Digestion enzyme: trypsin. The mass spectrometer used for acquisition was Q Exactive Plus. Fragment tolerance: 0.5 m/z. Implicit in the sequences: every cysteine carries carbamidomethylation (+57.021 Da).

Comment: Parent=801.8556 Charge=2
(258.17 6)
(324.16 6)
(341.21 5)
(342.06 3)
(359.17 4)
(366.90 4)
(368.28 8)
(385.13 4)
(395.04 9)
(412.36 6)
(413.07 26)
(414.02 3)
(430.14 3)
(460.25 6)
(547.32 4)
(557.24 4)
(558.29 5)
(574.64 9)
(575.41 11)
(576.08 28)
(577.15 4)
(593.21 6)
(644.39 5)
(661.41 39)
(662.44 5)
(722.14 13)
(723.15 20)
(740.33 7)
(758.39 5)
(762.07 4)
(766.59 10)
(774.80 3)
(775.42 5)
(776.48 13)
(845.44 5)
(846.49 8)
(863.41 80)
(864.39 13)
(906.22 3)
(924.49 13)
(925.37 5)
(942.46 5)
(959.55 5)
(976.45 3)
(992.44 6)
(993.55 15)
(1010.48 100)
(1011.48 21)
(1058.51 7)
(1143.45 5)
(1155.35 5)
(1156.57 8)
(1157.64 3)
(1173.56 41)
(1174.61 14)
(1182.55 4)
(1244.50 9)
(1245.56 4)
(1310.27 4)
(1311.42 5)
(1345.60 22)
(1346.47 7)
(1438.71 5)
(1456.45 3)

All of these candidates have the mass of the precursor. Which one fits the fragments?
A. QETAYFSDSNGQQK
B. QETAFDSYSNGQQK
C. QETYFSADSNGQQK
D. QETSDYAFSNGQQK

Choice A, QETAYFSDSNGQQK. Matches among the b and y ions: 17 for A, 14 for B, 11 for C and 11 for D.

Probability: 0.99
Interpreted peaks: {"341.21": "b3-H2O", "359.17": "b3", "412.36": "b4-H2O", "413.07": "b4-NH3", "414.02": "b4-NH3 iso1", "430.14": "b4", "460.25": "y4", "557.24": "y5-NH3", "575.41": "b5-H2O", "593.21": "b5", "644.39": "y6-NH3", "661.41": "y6", "662.44": "y6 iso1", "740.33": "b6", "758.39": "y7-H2O", "776.48": "y7", "845.44": "y8-H2O", "846.49": "y8-NH3", "863.41": "y8", "864.39": "y8 iso1", "924.49": "b8-H2O", "942.46": "b8", "992.44": "y9-H2O", "993.55": "y9-NH3", "1010.48": "y9", "1143.45": "b10", "1156.57": "y10-NH3", "1157.64": "y10-NH3 iso1", "1173.56": "y10", "1174.61": "y10 iso1", "1182.55": "b11-H2O", "1244.50": "y11", "1245.56": "y11 iso1", "1345.60": "y12", "1346.47": "y12 iso1", "1438.71": "b13-H2O"}